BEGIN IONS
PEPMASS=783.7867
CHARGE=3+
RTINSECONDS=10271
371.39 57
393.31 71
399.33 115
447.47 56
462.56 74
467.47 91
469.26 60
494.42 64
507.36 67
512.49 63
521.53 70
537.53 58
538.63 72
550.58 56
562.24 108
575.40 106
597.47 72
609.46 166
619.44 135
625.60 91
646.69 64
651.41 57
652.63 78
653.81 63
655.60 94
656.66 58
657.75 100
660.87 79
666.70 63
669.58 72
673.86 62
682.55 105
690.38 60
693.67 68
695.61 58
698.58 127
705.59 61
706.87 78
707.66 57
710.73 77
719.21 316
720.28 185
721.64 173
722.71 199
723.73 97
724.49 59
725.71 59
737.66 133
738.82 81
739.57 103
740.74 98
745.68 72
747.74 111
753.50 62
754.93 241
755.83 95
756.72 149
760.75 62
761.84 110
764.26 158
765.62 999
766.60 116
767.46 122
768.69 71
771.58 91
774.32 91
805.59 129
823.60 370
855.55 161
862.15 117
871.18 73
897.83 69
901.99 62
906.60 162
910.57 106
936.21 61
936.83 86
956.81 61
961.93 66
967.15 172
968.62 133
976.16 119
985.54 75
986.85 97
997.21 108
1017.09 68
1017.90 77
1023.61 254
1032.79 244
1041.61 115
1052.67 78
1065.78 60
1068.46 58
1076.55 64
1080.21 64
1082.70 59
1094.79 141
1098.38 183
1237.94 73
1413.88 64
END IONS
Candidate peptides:
1. TAIIIDDIIDTAGTITLAAQALK(+8)	very high, 99%
Mods: a heavy SILAC label on K23; Chemical formula: C98[13C]6H181N23[15N]2O35; Monoisotopic mass: 2348.3294 Da; Precursor error: +3.8 ppm; Matched intensity: 34%; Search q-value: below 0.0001; Protein: Ribose-phosphate pyrophosphokinase (prs, P65236); Order not fixed by the main ion series: T1-I4, D6-I8, D10-A12, G13-T14, T16-L17, Q20-A21
Fragment annotation:
- 371.39: a4
- 399.33: b4
- 467.47: y4
- 494.42: b5-H2O
- 512.49: b5
- 609.46: y6
- 619.44: b12-H2O²⁺
- 682.55: y14-H2O²⁺
- 698.58: b14-H2O²⁺
- 764.26: b15²⁺
- 805.59: y8-H2O or b16-H2O²⁺
- 823.60: y8
- 855.55: b8
- 862.15: y17²⁺ or b17-H2O²⁺
- 871.18: b17²⁺
- 906.60: b18²⁺
- 910.57: y18-H2O²⁺
- 967.15: y19-H2O²⁺
- 968.62: b9
- 976.16: y19²⁺
- 997.21: b20-H2O²⁺
- 1023.61: y20-H2O²⁺
- 1032.79: y20²⁺ or b21-H2O²⁺
- 1041.61: b21²⁺
- 1094.79: y11
- 1098.38: b22²⁺
- 1413.88: b14

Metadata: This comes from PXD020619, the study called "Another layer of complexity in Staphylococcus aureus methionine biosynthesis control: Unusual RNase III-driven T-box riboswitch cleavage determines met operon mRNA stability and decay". Sample source (organism): Staphylococcus aureus subsp. aureus str. Newman. The digesting enzyme was trypsin. Tandem mass spectra were obtained by CID. The fragment scans are low resolution (about ±0.5 m/z).